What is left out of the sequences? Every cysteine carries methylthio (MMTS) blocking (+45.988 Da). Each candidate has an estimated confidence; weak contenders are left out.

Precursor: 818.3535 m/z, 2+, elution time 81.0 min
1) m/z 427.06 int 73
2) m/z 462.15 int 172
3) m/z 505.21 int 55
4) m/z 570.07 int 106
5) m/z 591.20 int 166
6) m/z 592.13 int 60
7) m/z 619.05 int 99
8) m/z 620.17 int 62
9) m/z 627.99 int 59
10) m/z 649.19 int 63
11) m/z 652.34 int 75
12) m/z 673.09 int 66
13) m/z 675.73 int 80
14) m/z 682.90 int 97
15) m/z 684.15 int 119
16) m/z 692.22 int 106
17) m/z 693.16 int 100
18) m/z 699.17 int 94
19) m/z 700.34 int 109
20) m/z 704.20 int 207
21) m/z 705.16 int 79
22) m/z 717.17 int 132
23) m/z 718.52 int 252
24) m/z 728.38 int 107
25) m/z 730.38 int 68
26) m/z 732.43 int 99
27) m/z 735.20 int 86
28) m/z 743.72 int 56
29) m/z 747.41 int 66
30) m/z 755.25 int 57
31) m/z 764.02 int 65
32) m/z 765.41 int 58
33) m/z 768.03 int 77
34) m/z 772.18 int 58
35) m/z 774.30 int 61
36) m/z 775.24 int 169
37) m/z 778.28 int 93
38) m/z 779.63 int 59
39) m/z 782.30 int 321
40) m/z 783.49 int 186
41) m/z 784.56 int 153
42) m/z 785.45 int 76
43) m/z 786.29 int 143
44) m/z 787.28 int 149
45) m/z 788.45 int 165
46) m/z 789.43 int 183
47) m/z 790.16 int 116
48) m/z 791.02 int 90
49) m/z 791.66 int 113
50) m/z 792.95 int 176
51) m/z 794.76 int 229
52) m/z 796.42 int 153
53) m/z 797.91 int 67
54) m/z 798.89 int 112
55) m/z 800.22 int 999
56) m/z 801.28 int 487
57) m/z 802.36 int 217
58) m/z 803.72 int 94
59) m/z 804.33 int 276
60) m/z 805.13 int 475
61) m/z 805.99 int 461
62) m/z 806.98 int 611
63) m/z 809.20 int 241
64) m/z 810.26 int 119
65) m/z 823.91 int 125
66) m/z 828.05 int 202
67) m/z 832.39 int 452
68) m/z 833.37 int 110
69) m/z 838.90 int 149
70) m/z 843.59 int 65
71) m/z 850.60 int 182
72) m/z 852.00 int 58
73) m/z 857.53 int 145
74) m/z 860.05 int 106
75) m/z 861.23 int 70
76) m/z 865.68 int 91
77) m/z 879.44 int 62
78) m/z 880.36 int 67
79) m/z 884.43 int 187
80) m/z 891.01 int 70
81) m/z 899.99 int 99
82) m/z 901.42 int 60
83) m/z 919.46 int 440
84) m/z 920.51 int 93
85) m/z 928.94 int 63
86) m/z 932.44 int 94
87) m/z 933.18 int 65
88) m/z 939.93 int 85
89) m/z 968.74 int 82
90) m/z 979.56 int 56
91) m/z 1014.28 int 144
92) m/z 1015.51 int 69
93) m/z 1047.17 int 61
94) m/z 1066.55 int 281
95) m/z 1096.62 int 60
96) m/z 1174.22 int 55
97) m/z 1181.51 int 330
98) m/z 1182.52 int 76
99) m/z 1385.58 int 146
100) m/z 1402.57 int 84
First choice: TCGFDFTGAVEDISK
How sure: 99%
Formula: C70H106N16O25S2
Calculated mass: 1634.6956 Da
Explained intensity: 28%
Bond coverage: 7 of 14
Source protein: Aspartate aminotransferase, mitochondrial (GOT2, P00505)
Residues the ladder does not order: T1-C2, G3-F4, T7-V10, D12-I13, S14-K15
Fragment matches: a4 (427.06) | y4 (462.15) | b5 (570.07) | y5 (591.20) | y5 M+1 (592.13) | b6-H2O (699.17) | b6 (717.17) | b7-H2O (800.22) | b7-H2O M+1 (801.28) | precursor-H2O(2+) (809.20) | y9-H2O (901.42) | y9 (919.46) | y9 M+1 (920.51) | y10 (1066.55) | y11 (1181.51) | y11 M+1 (1182.52) | y13 (1385.58) | b13 (1402.57)

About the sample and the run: The study's record names Caenorhabditis elegans and Homo sapiens. Sample details: material: whole worms; genotype: HA::PAQR-2 (endogenous tag); extract: anti-HA immunoprecipitate; method: Orbitrap Fusion, CID ion trap. Peptides were produced with trypsin as the protease. Fragmentation method: CID. Fragments were measured at unit resolution, so match them within 0.5 m/z.